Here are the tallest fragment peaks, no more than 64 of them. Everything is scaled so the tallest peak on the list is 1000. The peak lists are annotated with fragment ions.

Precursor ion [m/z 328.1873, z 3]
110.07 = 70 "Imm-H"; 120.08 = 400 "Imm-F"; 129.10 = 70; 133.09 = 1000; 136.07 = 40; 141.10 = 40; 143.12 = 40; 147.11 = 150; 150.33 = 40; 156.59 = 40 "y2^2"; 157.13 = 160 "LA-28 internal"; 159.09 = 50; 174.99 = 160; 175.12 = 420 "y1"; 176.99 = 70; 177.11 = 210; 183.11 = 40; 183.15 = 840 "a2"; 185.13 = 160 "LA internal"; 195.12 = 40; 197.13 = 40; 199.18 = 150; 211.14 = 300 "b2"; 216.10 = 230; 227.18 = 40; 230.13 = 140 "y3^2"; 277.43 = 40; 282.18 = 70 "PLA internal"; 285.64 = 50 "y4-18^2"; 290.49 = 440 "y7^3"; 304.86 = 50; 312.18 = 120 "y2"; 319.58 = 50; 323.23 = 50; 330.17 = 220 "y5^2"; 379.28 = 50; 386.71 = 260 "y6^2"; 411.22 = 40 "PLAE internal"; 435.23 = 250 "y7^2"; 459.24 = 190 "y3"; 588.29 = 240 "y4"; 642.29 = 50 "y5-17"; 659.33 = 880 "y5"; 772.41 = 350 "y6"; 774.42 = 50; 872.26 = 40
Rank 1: LPLAEFHR
Posterior probability: 99%
Molecular formula: C46H71N13O11; Calculated monoisotopic mass: 981.5396 Da; Matched intensity: 67%; Bonds covered: 7 of 7

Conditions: Digestion protease: trypsin. Instrument: Q Exactive.